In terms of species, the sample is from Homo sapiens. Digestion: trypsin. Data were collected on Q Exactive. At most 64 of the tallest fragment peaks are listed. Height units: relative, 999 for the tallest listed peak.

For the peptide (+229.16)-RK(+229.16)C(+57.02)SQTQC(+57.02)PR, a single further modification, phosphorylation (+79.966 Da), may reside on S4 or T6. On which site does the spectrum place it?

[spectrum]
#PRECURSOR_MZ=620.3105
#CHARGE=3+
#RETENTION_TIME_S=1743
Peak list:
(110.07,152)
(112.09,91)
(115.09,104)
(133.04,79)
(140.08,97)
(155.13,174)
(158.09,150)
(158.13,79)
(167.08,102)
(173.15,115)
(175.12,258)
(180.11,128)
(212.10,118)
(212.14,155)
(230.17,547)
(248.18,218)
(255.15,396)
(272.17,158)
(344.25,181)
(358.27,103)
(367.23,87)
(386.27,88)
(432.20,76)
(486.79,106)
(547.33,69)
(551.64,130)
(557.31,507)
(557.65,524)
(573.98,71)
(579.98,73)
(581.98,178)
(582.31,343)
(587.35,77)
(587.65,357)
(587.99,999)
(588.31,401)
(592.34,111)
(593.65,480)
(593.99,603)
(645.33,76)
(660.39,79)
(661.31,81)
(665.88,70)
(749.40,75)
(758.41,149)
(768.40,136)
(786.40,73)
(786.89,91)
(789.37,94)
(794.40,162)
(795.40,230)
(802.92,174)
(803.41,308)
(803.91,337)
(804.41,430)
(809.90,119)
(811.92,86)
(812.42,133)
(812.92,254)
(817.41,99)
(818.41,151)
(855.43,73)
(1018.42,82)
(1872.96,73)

The modified site is S4, giving (+229.16)-RK(+229.16)C(+57.02)S(+79.97)QTQC(+57.02)PR. Ion evidence (y5 at 661.31 and y6 at 789.37) fits S4, not T6.

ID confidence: confident
Matched peaks:
112.09 → imm(R-NH3)
133.04 → imm(C(cam))
158.09 → y1-NH3
175.12 → y1
230.17 → intact tag
255.15 → y2-NH3
272.17 → y2
386.27 → b1
432.20 → y3
486.79 → b4-H3PO4^2
587.65 → precursor-H3PO4^3
661.31 → y5
789.37 → y6
1018.42 → y8-H3PO4